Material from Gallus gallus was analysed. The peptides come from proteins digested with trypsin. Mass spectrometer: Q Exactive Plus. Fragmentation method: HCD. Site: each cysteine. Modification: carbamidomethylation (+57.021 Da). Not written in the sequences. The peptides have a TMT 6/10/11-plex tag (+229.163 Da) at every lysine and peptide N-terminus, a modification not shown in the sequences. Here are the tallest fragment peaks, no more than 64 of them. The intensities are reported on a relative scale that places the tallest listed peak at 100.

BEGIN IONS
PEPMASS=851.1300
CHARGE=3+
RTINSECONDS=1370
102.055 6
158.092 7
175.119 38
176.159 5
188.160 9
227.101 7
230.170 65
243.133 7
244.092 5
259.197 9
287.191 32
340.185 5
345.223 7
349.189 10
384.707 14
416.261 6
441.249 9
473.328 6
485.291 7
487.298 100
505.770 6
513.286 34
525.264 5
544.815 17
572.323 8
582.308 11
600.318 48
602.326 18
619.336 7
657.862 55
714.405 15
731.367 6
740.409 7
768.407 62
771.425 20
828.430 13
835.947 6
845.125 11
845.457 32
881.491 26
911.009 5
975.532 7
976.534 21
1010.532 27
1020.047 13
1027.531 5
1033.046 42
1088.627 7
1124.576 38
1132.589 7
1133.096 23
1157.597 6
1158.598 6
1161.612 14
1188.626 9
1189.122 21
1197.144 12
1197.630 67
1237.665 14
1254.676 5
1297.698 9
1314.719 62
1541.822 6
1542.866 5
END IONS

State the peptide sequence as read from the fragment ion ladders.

Converting the precursor at m/z 851.1300 (3+) to neutral mass gives 2550.368 Da.

y series from the C-terminal end, starting value H2O + H+ (19.018):
y1 175.119: +156.101 = R
y3 345.223: +170.104 = tentatively A + V, or G + L/I, order unknown
y4 416.261: +71.038 = A
y5 487.298: +71.037 = A
y6 602.326: +115.028 = D
y7 731.367: +129.041 = E
y8 1088.627: +357.260 = K(+229.16)
y10 1314.719: +226.092 = tentatively E + P, order unknown
Taking the last y ion from MH+ leaves 1236.66 = a stretch that the mass alone does not identify

With a proton (1.007) as the starting point, the b ladder from the N-terminus reads:
b1 287.191: +286.184 = G with the terminal +229.16
b3 513.286: +226.095 = tentatively E + P, order unknown
b4 600.318: +87.032 = S
b6 768.407: +168.089 = tentatively A + P, order unknown
b7 881.491: +113.084 = L/I
b8 1010.532: +129.041 = E
b9 1124.576: +114.044 = N
b10 1237.665: +113.089 = L/I

Reading, N- to C-terminus: G[226.095 Da]S[168.089 Da]LENL[226.092 Da]KEDAA[170.104 Da]R (unresolved stretches are given as masses). Any L could be I.

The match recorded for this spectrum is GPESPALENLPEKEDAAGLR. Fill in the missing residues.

PE weighs 226.095, for the gap of 226.095.
PA weighs 168.090, for the gap of 168.089.
PE weighs 226.095, for the gap of 226.092.
GL weighs 170.106, for the gap of 170.104.
Total: 2550.370 Da calculated, 2550.368 Da from the precursor.

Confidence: very high
Ion assignments: imm E at 102.055, y1-NH3 at 158.092, y1 at 175.119, PE internal at 227.101, whole tag at 230.170, LE internal at 243.133, EN internal at 244.092, a1 at 259.197, b1 at 287.191, LPE internal at 340.185, y3 at 345.223, y4 at 416.261, a3 at 485.291, y5 at 487.298, b3 at 513.286, PALEN internal at 525.264, y8^2 at 544.815, a4 at 572.323, b4-H2O at 582.308, b4 at 600.318, y6 at 602.326, y10^2 at 657.862, y11^2 at 714.405, y7 at 731.367, a6 at 740.409, b6 at 768.407, y12^2 at 771.425, PEKED internal at 828.430, y13^2 at 835.947, precursor-H2O^3 at 845.125, precursor-NH3^3 at 845.457, b7 at 881.491, b13^2 at 911.009, b14^2 at 975.532, y16^2 at 976.534, b8 at 1010.532, y17^2 at 1020.047, b15^2 at 1033.046, y8 at 1088.627, b9 at 1124.576, b18^2 at 1132.589, y19^2 at 1133.096, b10 at 1237.665, y10-NH3 at 1297.698, y10 at 1314.719